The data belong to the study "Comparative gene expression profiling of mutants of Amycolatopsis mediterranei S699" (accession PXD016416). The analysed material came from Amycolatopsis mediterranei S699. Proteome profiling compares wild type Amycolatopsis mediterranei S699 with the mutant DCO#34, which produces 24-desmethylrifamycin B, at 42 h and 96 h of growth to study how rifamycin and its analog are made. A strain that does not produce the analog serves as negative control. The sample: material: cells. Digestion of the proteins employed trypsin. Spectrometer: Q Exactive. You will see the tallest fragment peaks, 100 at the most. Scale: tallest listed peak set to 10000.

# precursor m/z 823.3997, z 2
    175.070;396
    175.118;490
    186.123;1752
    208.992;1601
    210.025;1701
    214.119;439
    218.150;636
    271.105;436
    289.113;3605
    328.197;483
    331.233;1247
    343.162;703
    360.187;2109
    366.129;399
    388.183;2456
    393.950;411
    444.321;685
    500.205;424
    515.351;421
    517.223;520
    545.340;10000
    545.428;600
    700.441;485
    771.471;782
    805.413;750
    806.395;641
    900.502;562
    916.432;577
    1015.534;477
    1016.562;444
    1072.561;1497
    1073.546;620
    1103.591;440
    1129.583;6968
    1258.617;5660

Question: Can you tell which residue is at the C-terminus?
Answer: K = lysine.

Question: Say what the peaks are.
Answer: 1129.583 -> y12, 1258.617 -> y13, 289.113 -> b3, 388.183 -> b4, 360.187 -> a4, 186.123 -> int NV-28, 1072.561 -> y11, 331.233 -> y3, 771.471 -> y8, 343.162 -> int NVE, 444.321 -> y4, 218.150 -> y2, 900.502 -> y9, 517.223 -> b5, 700.441 -> y7, 1015.534 -> y10, 214.119 -> int NV, 271.105 -> b3-18, 500.205 -> b5-17, 515.351 -> y5, 175.070 -> b2

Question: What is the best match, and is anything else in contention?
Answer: SSNVEGGDEANAALLAK
P(correct): 90%
Alternative assignments: none

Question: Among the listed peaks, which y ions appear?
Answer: y2, y3, y4, y5, y7, y8, y9, y10, y11, y12 and y13.